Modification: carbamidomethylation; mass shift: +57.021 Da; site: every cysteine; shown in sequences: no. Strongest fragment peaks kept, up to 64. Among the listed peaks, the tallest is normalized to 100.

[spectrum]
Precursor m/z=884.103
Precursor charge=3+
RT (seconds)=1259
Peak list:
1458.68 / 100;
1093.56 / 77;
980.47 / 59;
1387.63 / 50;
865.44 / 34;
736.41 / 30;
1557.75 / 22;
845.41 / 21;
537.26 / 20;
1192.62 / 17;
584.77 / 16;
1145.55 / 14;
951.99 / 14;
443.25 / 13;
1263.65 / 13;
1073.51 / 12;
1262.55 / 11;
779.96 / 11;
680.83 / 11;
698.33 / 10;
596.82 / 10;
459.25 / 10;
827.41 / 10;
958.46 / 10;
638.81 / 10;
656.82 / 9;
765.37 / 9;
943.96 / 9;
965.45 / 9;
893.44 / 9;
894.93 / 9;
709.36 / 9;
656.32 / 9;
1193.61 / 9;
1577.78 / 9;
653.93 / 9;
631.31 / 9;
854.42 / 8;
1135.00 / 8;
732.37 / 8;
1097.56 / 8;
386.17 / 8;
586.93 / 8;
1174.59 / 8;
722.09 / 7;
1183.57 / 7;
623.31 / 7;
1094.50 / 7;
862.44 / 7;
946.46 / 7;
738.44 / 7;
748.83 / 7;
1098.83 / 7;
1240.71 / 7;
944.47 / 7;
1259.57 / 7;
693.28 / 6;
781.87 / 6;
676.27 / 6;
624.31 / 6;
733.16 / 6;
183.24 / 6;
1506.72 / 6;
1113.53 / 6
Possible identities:
#1 AHYVLM[Oxidation]NVEADQAVIDELETAFR (confidence 98%)
PTMs: oxidation on M6; Chemical formula: C116H180N30O39S; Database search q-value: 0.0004; Measured neutral mass: 2649.287 Da; Stretches of unproven order: A1-N7, E19-R23
Assignments: 537.26 b9++ | 596.82 y10++ | 623.31 y5 | 736.41 y6 | 827.41 b15-NH3++ | 845.41 b7 | 865.44 y7 | 893.44 b16++ | 894.93 y16-NH3++ | 944.47 b8 | 980.47 y8 | 1073.51 b9 | 1093.56 y9 | 1174.59 y10-H2O | 1192.62 y10 | 1259.57 b11 | 1263.65 y11 | 1387.63 b12 | 1458.68 b13 | 1506.72 y13 | 1557.75 b14 | 1577.78 y14

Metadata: Recorded for this sample: organism: Vibrio parahaemolyticus; strain: RIMD2210633. Peptides were generated by digestion with trypsin.